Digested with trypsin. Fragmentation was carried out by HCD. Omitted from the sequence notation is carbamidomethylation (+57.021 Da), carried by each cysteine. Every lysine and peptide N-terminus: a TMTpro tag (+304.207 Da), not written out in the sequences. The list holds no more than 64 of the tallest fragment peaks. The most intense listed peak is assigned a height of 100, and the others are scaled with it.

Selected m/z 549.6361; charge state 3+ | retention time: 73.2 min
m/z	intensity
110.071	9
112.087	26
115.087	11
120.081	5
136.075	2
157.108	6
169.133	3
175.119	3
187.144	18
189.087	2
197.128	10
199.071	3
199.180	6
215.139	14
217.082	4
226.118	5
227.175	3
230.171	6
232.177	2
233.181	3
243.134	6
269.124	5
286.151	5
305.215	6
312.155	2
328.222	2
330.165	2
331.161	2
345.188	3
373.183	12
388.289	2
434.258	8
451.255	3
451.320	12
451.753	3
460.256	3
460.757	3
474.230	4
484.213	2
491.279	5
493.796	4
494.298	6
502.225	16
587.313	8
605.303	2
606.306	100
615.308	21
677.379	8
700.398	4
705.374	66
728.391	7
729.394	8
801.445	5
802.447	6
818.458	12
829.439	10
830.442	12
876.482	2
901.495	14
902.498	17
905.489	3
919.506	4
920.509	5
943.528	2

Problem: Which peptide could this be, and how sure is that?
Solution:
* EGDVTSGM(+15.99)VK, probability 0.90

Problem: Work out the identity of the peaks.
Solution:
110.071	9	?
112.087	26	?
115.087	11	?
120.081	5	?
136.075	2	?
157.108	6	?
169.133	3	?
175.119	3	?
187.144	18	?
189.087	2	?
197.128	10	?
199.071	3	?
199.180	6	?
215.139	14	?
217.082	4	?
226.118	5	?
227.175	3	?
230.171	6	?
232.177	2	?
233.181	3	?
243.134	6	?
269.124	5	?
286.151	5	?
305.215	6	tag ion
312.155	2	?
328.222	2	?
330.165	2	?
331.161	2	?
345.188	3	?
373.183	12	?
388.289	2	?
434.258	8	b1
451.255	3	?
451.320	12	y1
451.753	3	?
460.256	3	?
460.757	3	?
474.230	4	?
484.213	2	?
491.279	5	b2
493.796	4	?
494.298	6	?
502.225	16	?
587.313	8	?
605.303	2	?
606.306	100	b3
615.308	21	?
677.379	8	a4
700.398	4	?
705.374	66	b4
728.391	7	?
729.394	8	?
801.445	5	?
802.447	6	?
818.458	12	?
829.439	10	?
830.442	12	?
876.482	2	?
901.495	14	?
902.498	17	?
905.489	3	?
919.506	4	?
920.509	5	?
943.528	2	?

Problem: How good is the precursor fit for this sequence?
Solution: Theoretical m/z = 549.6353, thus error = +1.4 ppm.

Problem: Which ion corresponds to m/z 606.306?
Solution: m/z: 606.306 | Ion: b3 | Description: the first 3 residues (EGD), charge 1+